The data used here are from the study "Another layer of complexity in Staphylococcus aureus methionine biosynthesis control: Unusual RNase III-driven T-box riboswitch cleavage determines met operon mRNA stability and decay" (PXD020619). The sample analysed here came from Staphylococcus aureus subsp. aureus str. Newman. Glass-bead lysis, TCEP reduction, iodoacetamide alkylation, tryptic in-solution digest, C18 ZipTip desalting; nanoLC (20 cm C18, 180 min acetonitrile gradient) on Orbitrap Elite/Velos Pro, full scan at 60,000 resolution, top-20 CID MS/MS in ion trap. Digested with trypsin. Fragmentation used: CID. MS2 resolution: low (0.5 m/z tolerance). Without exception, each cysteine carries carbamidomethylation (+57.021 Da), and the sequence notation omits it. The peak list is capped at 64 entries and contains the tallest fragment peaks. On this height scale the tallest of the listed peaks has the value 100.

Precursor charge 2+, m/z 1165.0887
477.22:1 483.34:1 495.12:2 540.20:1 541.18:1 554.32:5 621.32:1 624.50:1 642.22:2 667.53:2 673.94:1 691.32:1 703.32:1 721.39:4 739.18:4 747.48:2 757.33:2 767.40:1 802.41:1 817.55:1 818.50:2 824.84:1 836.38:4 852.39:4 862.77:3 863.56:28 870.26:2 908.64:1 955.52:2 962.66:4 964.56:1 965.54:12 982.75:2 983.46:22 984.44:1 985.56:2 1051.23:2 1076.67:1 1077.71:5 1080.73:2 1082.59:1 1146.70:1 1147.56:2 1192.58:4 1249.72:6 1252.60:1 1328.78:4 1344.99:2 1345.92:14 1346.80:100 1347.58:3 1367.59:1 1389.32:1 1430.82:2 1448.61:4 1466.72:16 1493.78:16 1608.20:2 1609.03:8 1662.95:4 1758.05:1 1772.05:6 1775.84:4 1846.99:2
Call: DLLSEYDFPGDDVPVIAGSALK[Label:13C(6)15N(2)] (prob. 0.99)
Chemical formula: C99[13C]6H161N21[15N]2O36
Calculated mass: 2328.1617 Da
Backbone bonds with an ion: 12 of 21
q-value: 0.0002
From protein: Elongation factor Tu (tuf, A6QEK0)
Order taken from the database: D1-E5, P14-V15, G18-K22
Ion assignments:
y5	483.34
y6	554.32
y7	667.53
b6	721.39
b7-H2O	818.50
b7	836.38
y9	863.56
y10	962.66
b8-H2O	965.54
b8	983.46
b8 isotope	984.44
y19-H2O++	985.56
y11	1077.71
y12	1192.58
y13	1249.72
b11	1252.60
y14-H2O	1328.78
y14	1346.80
b12	1367.59
b13-H2O	1448.61
b13	1466.72
y15	1493.78
b15	1662.95
y17	1772.05
b16	1775.84
b17	1846.99